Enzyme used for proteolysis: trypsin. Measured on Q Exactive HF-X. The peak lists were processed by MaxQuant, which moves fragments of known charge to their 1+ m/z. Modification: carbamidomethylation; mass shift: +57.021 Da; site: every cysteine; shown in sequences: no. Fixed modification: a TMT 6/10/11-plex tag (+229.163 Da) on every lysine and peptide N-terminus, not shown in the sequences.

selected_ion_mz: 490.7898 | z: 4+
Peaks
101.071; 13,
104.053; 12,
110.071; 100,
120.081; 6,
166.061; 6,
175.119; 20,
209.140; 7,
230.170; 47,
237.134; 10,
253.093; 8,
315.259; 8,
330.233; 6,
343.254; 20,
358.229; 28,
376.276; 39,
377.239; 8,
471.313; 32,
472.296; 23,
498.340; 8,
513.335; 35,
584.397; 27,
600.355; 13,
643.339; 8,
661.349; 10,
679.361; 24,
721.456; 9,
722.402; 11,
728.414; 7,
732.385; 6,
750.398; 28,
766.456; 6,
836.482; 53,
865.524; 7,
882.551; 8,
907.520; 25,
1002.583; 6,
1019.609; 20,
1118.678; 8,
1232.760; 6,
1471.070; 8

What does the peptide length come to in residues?
Peptide length = 13 residues.

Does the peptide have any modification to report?
No, none.

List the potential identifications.
1. QLLHDALAQDLHK (99%)

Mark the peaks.
immonium Q (101.07), immonium H (110.07), whole tag (230.17), internal-HD (253.09), a1 (330.23), b1 (358.23), y1 (376.28), b2 (471.31), y2 (513.34), b3 (584.40), b4 (721.46), b5 (836.48), b6 (907.52)

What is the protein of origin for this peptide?
Aldehyde dehydrogenase family 3 member B1 (ALDH3B1, P43353), residues 42 to 54.

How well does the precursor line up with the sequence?
m/z (calc) = 490.7900; error = -0.3 ppm.

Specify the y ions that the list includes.
y1 and y2.

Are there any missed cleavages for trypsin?
It has none.